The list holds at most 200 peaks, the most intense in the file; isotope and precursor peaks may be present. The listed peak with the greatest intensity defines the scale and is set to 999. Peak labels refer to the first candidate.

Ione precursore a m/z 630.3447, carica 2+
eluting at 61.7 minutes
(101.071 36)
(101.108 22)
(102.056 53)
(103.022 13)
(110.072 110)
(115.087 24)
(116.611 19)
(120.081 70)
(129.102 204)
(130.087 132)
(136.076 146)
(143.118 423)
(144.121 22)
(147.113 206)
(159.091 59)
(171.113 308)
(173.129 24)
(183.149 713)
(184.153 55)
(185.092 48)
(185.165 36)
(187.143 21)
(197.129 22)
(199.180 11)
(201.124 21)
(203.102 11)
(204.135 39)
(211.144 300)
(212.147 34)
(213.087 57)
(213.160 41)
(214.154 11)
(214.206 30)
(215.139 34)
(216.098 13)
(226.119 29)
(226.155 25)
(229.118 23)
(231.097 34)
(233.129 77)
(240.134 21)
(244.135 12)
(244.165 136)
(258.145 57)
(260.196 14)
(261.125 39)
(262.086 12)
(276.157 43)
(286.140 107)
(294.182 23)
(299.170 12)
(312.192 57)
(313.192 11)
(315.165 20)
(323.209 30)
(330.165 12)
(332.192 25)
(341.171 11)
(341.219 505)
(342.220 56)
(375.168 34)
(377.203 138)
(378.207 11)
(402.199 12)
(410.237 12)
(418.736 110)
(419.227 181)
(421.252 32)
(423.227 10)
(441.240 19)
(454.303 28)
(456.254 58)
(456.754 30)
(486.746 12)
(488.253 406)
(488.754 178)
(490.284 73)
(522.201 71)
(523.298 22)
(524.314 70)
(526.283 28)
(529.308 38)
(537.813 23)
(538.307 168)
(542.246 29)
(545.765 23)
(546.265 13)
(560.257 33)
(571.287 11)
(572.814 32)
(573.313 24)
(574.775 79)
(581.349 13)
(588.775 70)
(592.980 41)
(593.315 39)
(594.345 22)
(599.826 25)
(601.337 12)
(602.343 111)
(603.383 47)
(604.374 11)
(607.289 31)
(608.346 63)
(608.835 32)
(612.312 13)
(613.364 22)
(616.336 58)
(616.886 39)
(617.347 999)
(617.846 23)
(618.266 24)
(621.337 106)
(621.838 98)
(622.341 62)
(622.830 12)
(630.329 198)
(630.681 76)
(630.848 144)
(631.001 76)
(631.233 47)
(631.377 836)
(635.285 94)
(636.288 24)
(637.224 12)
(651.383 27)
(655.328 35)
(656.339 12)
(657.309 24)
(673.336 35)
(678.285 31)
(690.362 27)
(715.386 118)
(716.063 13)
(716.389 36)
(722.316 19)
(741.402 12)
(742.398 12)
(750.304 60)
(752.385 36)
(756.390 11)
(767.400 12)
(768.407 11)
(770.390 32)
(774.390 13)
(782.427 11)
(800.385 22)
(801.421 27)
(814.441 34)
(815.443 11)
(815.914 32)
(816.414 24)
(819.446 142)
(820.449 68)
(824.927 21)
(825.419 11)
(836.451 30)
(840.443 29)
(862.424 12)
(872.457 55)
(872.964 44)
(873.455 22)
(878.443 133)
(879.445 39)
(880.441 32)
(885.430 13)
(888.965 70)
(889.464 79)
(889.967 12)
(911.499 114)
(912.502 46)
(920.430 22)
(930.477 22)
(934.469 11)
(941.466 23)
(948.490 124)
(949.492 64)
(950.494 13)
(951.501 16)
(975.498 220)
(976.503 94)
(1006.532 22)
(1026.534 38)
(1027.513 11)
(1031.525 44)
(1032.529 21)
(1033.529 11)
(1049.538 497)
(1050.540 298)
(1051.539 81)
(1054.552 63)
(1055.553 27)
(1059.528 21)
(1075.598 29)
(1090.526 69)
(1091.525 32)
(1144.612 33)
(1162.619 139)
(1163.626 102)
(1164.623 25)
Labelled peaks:
101.108,imm K
102.056,imm E
129.102,y1-H2O
130.087,y1-NH3
147.113,y1
183.149,a2
184.153,a2 M+1
211.144,b2
212.147,b2 M+1
258.145,y2-H2O
276.157,y2
294.182,b3-H2O
312.192,b3
313.192,b3 M+1
330.165,int. SEL
377.203,y3
378.207,y3 M+1
423.227,b4-H2O
490.284,y4
572.814,y10-H2O 2+
573.313,y10-H2O 2+ M+1
621.337,p-H2O 2+
621.838,p-H2O 2+ M+1
622.341,p-H2O 2+ M+2
657.309,b6
715.386,y6-NH3
716.389,y6-NH3 M+1
742.398,a7
752.385,b7-H2O
770.390,b7
819.446,y7
820.449,y7 M+1
930.477,y8-H2O
948.490,y8
949.492,y8 M+1
950.494,y8 M+2
1031.525,y9-H2O
1032.529,y9-H2O M+1
1033.529,y9-H2O M+2
1049.538,y9
1050.540,y9 M+1
1051.539,y9 M+2
1144.612,y10-H2O
1162.619,y10
1163.626,y10 M+1
1164.623,y10 M+2
Call: PLTESELLTEK
Probability: 0.99
Could also be: none in contention
Molecular formula: C55H94N12O21 | Monoisotopic mass: 1258.6656 Da | Error: +7.3 ppm | Intensity explained: 31% | Cleavages seen: 9 of 10 | Organism: Mus musculus | Neutral mass: 1258.675 Da

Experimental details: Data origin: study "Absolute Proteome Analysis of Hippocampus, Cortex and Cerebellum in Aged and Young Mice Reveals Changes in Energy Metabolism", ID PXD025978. Species of origin: Mus musculus. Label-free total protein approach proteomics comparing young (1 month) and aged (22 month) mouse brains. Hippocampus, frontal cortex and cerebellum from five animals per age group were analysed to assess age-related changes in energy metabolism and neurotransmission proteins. Conditions of this sample: strain: C57BL/10J; extract: SDS lysate, MED FASP LysC and trypsin digest. Proteins were proteolysed with trypsin. These are HCD spectra acquired on Q Exactive HF.